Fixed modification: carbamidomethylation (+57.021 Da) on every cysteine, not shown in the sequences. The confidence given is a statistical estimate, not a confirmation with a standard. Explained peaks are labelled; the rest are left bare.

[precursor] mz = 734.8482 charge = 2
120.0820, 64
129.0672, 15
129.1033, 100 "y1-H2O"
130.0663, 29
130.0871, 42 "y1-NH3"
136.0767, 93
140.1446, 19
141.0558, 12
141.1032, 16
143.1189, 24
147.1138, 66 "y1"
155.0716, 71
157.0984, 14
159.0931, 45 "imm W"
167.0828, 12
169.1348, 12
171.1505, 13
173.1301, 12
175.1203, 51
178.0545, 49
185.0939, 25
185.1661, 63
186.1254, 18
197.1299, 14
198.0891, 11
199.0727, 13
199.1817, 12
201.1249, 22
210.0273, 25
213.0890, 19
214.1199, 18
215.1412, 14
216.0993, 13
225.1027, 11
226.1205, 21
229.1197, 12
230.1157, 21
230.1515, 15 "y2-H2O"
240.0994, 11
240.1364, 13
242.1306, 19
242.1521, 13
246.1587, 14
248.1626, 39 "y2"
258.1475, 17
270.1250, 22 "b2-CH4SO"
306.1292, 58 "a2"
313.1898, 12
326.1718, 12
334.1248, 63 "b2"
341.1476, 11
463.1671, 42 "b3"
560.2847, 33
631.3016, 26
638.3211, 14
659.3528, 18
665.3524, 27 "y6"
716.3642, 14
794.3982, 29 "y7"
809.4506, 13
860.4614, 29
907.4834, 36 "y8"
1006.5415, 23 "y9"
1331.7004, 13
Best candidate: M(+15.99)WEVLESTTQTK
Chance of being right: 90%
Alternatives: none close
Theoretical neutral mass: 1467.6915 Da
Source protein: Spectrin beta chain, non-erythrocytic 1 (SPTBN1, Q01082)
Location: 1361-1372
Organism: Homo sapiens
Order not shown by the fragments: M1-W2, S7-Q10

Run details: The sample was prepared from Homo sapiens. Recorded for this sample: strain: Jurkat clone E6-1; material: cells; medium: RPMI-1640 with 10% FBS. Digestion of the proteins employed trypsin. Source instrument: Q Exactive. These are deconvoluted peaks, so an ion of higher charge, the precursor included, can appear at its 1+ m/z.